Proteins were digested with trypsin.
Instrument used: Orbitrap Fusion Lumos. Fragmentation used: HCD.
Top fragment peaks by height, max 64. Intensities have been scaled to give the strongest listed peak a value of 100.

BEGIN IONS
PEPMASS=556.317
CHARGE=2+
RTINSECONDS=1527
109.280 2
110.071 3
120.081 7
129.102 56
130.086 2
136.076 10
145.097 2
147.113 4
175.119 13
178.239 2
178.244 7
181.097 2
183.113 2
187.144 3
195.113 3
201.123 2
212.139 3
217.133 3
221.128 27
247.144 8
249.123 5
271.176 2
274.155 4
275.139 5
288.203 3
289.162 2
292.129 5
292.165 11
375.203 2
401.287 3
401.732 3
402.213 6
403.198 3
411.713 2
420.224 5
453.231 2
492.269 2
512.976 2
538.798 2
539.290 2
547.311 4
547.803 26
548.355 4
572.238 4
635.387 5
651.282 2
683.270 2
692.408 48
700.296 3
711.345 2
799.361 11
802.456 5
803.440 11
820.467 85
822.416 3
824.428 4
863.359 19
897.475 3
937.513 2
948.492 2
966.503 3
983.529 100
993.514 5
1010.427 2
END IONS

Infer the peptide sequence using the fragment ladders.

The precursor at m/z 556.317 with charge 2+ has a neutral mass of 1110.619 Da.

For the y series, read from the C-terminus and start from water plus a proton (19.018):
y1 175.119: +156.101 = R
y2 288.203: +113.084 = L/I
y3 401.287: +113.084 = L/I
y4 548.355: +147.068 = F
y5 635.387: +87.032 = S
y6 692.408: +57.021 = G
y7 820.467: +128.059 = Q
y8 983.529: +163.062 = Y
Step from the last y ion to MH+: 128.10 = K

b ladder from the N-terminus, baseline proton = 1.007:
b2 292.165: +291.158 = perhaps K + Y (order unknown)
b3 420.224: +128.059 = Q
b? 711.345: +291.121 = perhaps Q + Y (order unknown)
b? 824.428: +113.083 = L/I
b? 937.513: +113.085 = L/I
From: last b ion; to: whole peptide (MH+ - H2O); difference: 156.10 = R

For the matched peptide, KYQGSFILR, the calculated mass is 1110.619 Da. The steps do not tell L from I, so the letters chosen there are not shown by the ladders.

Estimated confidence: 0.99
Peak assignments: 120.081 immonium F; 136.076 immonium Y; 175.119 y1; 271.176 y2-NH3; 274.155 b2-H2O; 275.139 b2-NH3; 288.203 y2; 292.129 internal YQ; 292.165 b2; 401.287 y3; 401.732 y7-H2O++; 402.213 b3-H2O; 403.198 b3-NH3; 420.224 b3; 492.269 y8++; 547.311 p-H2O++; 547.803 p-NH3++; 548.355 y4; 635.387 y5; 692.408 y6; 711.345 b6; 802.456 y7-H2O; 803.440 y7-NH3; 820.467 y7; 824.428 b7; 937.513 b8; 966.503 y8-NH3; 983.529 y8